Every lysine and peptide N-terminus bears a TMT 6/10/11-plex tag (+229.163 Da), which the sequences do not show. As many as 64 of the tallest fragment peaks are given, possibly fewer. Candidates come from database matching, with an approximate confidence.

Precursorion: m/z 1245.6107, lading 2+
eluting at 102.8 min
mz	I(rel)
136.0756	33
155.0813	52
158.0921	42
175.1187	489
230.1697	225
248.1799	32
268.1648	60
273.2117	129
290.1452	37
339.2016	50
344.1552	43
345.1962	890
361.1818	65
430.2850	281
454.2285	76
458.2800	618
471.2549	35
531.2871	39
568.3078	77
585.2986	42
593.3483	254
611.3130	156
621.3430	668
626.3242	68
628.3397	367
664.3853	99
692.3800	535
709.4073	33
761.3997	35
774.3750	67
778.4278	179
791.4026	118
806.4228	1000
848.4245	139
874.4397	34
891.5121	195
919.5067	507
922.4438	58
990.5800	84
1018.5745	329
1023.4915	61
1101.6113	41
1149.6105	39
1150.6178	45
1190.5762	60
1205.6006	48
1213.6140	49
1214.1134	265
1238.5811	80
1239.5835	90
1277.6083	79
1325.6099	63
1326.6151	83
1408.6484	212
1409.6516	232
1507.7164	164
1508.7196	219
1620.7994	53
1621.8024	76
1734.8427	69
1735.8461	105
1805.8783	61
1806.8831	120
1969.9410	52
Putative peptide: DLYANIVM(+15.99)SGGTTMYPGIADR
Chance of being right: 99%
Modifications: oxidation on M8
Molecular formula: C105[13C]4H173N26[15N]O35S2
Precursor mass error: -2.6 ppm
Intensity explained: 89%
Bonds covered: 17 of 20
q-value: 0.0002
Order taken from the database: G10-T12, G17-I18
Ion assignments: 806.42 b5 | 345.20 b1 | 621.34 b3 | 458.28 b2 | 692.38 b4 | 919.51 b6 | 175.12 y1 | 628.34 y6 | 1018.57 b7 | 430.29 a2 | 593.35 a3 | 1409.65 y14-CH4SO+i | 230.17 tag ion | 1508.72 y15-CH4SO+i | 1408.65 y14-CH4SO | 891.51 a6 | 778.43 a5 | 1507.72 y15-CH4SO | 611.31 y6-NH3 | 1806.88 y18-CH4SO+i | 791.40 y7 | 1735.85 y17-CH4SO+i | 664.39 a4 | 1239.58 y12+i | 990.58 a7 | 1326.62 y13+i | 1238.58 y12 | 454.23 int PGIAD | 1621.80 y16-CH4SO+i | 1734.84 y17-CH4SO | 774.38 y7-NH3 | 361.18 y3 | 1325.61 y13 | 1023.49 y9 | 1805.88 y18-CH4SO | 268.16 int PGI | 922.44 y8 | 1620.80 y16-CH4SO | 155.08 int PG | 339.20 int PGIA | 1213.61 p-CH4SO^2 | 344.16 y3-NH3 | 158.09 y1-NH3 | 1101.61 b8-CH4SO | 531.29 y5 | 290.15 y2 | 136.08 Imm-Y

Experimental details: The biological source of the sample is Drosophila melanogaster. Sample details: run type: fraction series; strain: w1118; material: thorax (skeletal muscle), male; mixed conditions: age 1 week and 8 weeks; fraction: 1. Proteins were subjected to digestion with trypsin. Measured on Orbitrap Fusion (HCD).